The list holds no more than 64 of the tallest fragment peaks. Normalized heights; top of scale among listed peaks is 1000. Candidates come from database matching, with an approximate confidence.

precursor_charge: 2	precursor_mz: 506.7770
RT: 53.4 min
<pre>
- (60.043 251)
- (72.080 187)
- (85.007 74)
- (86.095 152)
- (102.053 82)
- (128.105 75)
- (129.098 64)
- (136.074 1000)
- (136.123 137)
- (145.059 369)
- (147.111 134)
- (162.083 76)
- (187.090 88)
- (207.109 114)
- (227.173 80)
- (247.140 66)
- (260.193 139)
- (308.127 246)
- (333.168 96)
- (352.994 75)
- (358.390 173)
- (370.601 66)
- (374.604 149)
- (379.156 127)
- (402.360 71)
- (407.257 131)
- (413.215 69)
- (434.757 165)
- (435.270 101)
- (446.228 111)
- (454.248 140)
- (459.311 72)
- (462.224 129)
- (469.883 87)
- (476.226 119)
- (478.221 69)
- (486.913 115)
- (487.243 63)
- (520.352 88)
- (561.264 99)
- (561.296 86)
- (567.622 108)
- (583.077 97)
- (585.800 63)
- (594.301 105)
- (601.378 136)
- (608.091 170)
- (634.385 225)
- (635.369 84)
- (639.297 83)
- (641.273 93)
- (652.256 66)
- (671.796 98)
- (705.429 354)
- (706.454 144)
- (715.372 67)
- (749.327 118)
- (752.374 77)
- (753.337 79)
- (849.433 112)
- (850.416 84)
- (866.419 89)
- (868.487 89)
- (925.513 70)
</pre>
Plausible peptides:
- SGYANIFIK - 0.99
Formula: C48H73N11O13 | Theoretical neutral mass: 1011.5389 Da | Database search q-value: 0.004 | Source protein: Polyadenylate-binding protein (L484_002728, W9QI86) | Residues: 109-117
Fragment ions: 147.111 = y1+, 260.193 = y2+, 407.257 = y3+, 520.352 = y4+, 634.385 = y5+, 705.429 = y6+, 868.487 = y7+, 434.757 = y7++, 925.513 = y8+, 145.059 = b2+, 308.127 = b3+, 379.156 = b4+, 753.337 = b7+, 866.419 = b8+, 60.043 = a1+, 86.095 = imm L/I, 136.074 = imm Y

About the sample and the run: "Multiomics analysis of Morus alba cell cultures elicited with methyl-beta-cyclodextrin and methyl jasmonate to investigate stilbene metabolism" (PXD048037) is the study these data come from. Derived from Morus alba. Recorded for this sample: material: suspension culture cells; extract: total protein, phenol extraction, tryptic digest. Peptides were generated by digestion with trypsin. Which instrument and fragmentation? 6550 iFunnel Q-TOF LC/MS and CID.